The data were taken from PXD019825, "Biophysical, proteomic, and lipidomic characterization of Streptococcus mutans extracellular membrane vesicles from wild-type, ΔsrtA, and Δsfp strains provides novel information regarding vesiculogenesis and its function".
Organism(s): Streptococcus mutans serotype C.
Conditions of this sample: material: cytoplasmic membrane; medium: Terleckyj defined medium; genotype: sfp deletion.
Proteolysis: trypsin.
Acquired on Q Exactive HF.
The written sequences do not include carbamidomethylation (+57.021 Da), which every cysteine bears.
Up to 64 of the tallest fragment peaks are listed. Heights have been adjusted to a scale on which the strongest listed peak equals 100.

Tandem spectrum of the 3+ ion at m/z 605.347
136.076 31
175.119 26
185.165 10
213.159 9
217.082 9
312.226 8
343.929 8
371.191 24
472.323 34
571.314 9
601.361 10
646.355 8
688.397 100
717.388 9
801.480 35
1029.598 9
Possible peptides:
* IEQISITDLISEAIIR | confident, 99%
Mods: none | Monoisotopic mass: 1813.0197 Da | Matched intensity: 76% | Source protein: Ribose-phosphate pyrophosphokinase 1 (prs1, Q8DWM2) | Residues: 290-305 | Organism: Streptococcus mutans | Neutral mass: 1813.019 Da | Residues whose order the peaks leave open: I1-Q3, I4-S5, I6-T7, D8-L9, A13-I15
Peak identities:
175.119  y1
472.323  y4
601.361  y5
688.397  y6
801.480  y7
1029.598  y9
371.191  b3
571.314  b5
217.082  internal TD